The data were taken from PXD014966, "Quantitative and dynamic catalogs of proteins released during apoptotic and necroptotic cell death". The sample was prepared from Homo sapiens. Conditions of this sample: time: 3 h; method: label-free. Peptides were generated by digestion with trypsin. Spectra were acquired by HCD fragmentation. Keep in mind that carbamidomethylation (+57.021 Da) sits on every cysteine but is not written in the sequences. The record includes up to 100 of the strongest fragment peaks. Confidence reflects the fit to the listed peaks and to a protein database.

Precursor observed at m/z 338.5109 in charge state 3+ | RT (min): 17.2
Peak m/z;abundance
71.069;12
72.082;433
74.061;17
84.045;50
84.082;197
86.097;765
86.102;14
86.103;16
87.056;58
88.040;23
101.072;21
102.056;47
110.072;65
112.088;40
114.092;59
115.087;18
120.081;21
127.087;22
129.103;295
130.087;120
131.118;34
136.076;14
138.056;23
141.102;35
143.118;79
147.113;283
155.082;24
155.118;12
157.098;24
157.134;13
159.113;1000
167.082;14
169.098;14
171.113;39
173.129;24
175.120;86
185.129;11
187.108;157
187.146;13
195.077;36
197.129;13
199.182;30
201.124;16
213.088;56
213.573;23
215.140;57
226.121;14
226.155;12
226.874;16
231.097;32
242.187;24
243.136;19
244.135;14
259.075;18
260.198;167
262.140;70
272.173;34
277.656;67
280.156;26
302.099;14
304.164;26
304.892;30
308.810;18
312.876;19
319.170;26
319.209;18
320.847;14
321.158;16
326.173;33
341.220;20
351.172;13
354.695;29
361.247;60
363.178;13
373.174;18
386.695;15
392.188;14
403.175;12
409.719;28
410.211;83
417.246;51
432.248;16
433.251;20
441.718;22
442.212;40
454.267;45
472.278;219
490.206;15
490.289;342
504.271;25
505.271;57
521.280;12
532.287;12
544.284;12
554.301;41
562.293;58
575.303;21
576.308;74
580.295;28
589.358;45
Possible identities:
- LQAM(ox)HLER - 99%
Modified residues: oxidation on M4; Theoretical neutral mass: 1012.5124 Da; Explained intensity: 21%; Backbone bonds with an ion: 6 of 7; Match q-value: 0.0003; Protein's organism: Homo sapiens
Ions assigned:
84.045: imm E-H2O
86.097: imm L/I
101.072: imm Q
102.056: imm E
110.072: imm H
112.088: imm R-NH3
175.120: y1+
277.656: y4++
304.164: y2+
351.172: y5++
354.695: y6-CH4SO++
386.695: y6++
417.246: y3+
441.718: y7-H2O++
442.212: b4-H2O+
554.301: y4+